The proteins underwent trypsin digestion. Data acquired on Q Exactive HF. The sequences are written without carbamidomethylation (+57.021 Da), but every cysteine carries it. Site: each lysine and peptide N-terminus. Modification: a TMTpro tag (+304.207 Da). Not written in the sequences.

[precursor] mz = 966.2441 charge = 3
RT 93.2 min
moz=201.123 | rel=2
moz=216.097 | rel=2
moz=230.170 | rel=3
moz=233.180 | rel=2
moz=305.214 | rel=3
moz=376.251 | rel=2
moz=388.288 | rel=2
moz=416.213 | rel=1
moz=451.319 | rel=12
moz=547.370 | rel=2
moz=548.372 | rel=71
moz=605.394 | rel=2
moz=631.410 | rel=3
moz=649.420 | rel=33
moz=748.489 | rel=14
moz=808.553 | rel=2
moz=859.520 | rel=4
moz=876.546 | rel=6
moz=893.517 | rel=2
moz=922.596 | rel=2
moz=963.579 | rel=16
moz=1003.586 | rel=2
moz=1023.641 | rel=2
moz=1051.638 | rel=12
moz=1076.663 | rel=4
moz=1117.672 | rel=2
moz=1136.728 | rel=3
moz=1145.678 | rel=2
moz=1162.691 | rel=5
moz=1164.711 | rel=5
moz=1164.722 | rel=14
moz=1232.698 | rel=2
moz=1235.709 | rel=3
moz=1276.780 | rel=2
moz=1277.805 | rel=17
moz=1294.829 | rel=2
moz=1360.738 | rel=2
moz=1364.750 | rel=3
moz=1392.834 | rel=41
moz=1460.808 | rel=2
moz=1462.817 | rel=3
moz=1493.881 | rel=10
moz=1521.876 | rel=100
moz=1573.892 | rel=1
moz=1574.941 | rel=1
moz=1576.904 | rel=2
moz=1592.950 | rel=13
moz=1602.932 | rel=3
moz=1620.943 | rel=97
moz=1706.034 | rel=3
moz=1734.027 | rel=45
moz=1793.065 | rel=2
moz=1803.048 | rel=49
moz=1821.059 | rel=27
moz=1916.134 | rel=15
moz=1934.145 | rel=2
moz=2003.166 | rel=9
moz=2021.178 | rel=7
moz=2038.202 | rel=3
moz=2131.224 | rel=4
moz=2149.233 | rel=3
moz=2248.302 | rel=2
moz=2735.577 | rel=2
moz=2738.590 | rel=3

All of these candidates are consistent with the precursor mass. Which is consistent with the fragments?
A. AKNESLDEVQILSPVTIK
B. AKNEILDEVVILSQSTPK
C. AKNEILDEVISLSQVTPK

C, i.e. AKNEILDEVISLSQVTPK.

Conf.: almost certain, 99%
Peak labels:
| m/z | ion |
|---|---|
| 201.123 | int IS |
| 216.097 | int SQ |
| 305.214 | tag ion |
| 376.251 | b1+ |
| 416.213 | int SLSQ |
| 451.319 | y1+ |
| 548.372 | y2+ |
| 631.410 | y3-H2O+ |
| 649.420 | y3+ |
| 748.489 | y4+ |
| 808.553 | b2+ |
| 859.520 | y5-NH3+ |
| 876.546 | y5+ |
| 922.596 | b3+ |
| 963.579 | y6+ |
| 1023.641 | a4+ |
| 1051.638 | b4+ |
| 1076.663 | y7+ |
| 1136.728 | a5+ |
| 1145.678 | y8-H2O+ |
| 1164.722 | b5+ |
| 1276.780 | y9+ |
| 1277.805 | b6+ |
| 1392.834 | b7+ |
| 1493.881 | a8+ |
| 1521.876 | b8+ |
| 1592.950 | a9+ |
| 1602.932 | b9-H2O+ |
| 1620.943 | b9+ |
| 1706.034 | a10+ |
| 1734.027 | b10+ |
| 1793.065 | a11+ |
| 1803.048 | b11-H2O+ |
| 1821.059 | b11+ |
| 1916.134 | b12-H2O+ |
| 1934.145 | b12+ |
| 2003.166 | b13-H2O+ |
| 2021.178 | b13+ |
| 2131.224 | b14-H2O+ |
| 2149.233 | b14+ |
| 2248.302 | b15+ |